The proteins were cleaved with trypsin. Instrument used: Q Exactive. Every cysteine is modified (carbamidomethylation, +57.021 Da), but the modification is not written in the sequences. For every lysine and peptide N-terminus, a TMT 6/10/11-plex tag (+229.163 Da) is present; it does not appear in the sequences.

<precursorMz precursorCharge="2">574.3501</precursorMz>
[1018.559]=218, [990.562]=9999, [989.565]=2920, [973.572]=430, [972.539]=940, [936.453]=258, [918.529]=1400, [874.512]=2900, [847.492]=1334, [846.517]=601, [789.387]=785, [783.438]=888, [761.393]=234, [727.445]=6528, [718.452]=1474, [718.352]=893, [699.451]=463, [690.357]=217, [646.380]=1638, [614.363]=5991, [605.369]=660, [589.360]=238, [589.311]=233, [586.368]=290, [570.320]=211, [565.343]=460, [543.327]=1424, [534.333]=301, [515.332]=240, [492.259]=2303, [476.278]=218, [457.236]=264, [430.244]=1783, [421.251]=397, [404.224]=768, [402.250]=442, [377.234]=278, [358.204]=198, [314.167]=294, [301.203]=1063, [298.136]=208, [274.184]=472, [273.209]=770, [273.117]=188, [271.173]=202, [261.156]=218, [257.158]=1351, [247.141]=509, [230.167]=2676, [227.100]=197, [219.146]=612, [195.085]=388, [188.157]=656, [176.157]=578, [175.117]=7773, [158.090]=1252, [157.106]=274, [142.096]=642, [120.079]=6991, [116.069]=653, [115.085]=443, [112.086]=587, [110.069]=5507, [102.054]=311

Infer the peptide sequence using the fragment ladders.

From precursor m/z 574.3501 and charge 2+, the neutral mass comes to 1146.686 Da.

y series, C-terminal residue first, counted from water plus a proton (19.018):
y1 175.117: +156.099 = R
y2 274.184: +99.067 = V
y3 421.251: +147.067 = F
y4 534.333: +113.082 = L/I
y5 605.369: +71.036 = A
y6 718.452: +113.083 = L/I
y7 847.492: +129.040 = E
End of the y ladder to MH+: 300.20 = A with the terminal +229.16

b series from the N-terminal end, starting value H+ (1.007):
b1 301.203: +300.196 = A with the terminal +229.16
b2 430.244: +129.041 = E
b3 543.327: +113.083 = L/I
b4 614.363: +71.036 = A
b5 727.445: +113.082 = L/I
b6 874.512: +147.067 = F
b7 973.572: +99.060 = V
Difference between MH+ less water and the last b ion: 156.11 = R

Match = AELALFVR, mass (calc.) = 1146.696 Da. The masses do not tell L from I, so that choice is not read from the ladders.

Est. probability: 99%
Peak identities:
immonium E 102.05
immonium R-NH3 112.09
immonium F 120.08
y1-H2O 157.11
y1-NH3 158.09
y1 175.12
internal FV-CO 219.15
whole tag 230.17
internal FV 247.14
y2-NH3 257.16
internal LF 261.16
a1 273.21
y2 274.18
b1 301.20
internal ELA 314.17
a2 402.25
y3-NH3 404.22
y3 421.25
b2 430.24
a3 515.33
y4 534.33
b3 543.33
precursor-H2O²⁺ 565.34
a4 586.37
y5 605.37
b4 614.36
a5 699.45
y6 718.45
b5 727.45
a6 846.52
y7 847.49
b6 874.51
b7 973.57